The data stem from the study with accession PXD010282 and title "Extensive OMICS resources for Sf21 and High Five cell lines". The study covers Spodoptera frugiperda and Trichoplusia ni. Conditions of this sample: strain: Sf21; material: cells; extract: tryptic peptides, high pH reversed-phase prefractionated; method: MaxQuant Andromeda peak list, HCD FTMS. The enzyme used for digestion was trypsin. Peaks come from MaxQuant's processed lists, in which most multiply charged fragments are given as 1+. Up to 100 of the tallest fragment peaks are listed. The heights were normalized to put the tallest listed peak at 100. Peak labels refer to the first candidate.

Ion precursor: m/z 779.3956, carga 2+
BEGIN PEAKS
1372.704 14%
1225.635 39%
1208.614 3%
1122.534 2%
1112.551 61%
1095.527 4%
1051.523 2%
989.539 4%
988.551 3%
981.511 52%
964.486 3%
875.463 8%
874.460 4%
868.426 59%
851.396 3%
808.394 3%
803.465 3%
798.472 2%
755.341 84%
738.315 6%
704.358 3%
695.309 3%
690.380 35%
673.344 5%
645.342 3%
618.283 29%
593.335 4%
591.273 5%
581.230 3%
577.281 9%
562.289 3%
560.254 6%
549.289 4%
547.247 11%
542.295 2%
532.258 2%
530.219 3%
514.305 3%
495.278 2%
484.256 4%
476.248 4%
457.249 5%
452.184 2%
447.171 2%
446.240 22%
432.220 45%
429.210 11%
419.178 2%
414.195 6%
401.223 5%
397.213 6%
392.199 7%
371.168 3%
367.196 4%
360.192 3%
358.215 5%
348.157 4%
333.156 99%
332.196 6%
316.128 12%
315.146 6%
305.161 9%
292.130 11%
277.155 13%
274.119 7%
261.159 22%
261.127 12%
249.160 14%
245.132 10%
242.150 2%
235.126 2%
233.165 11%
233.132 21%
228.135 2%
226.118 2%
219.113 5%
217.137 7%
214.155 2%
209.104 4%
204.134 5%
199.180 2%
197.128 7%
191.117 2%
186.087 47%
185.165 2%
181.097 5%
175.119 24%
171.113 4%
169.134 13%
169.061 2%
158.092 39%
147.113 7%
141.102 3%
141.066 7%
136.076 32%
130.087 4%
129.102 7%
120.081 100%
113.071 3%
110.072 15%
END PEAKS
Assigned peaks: 175.119: y1, 432.220: y3, 547.247: y4, 618.283: y5, 755.341: y6, 868.426: y7, 981.511: y8, 1112.551: y9, 1225.635: y10, 1372.704: y11, 186.087: b2, 333.156: b3, 446.240: b4, 577.281: b5, 530.219: y4-17, 738.315: y6-17, 851.396: y7-17, 964.486: y8-17, 1095.527: y9-17, 1208.614: y10-17, 169.061: b2-17, 315.146: b3-18, 316.128: b3-17, 429.210: b4-17, 560.254: b5-17, 673.344: b6-17, 158.092: a2, 305.161: a3, 549.289: a5, 191.117: internal AF-28, 209.104: internal HA, 217.137: internal LM-28, 219.113: internal AF, 233.165: internal FL-28, 245.132: internal LM, 261.159: internal FL, 332.196: internal AFL, 358.215: internal LML, 392.199: internal FLM, 495.278: internal MLLH, 110.072: Imm-H, 120.081: Imm-F
Likeliest peptide: NAFLMLLHADQER (very strong)
Chemical formula: C68H108N20O20S; Calculated monoisotopic mass: 1556.7769 Da; Explained intensity: 73%; Bonds covered: 10 of 12; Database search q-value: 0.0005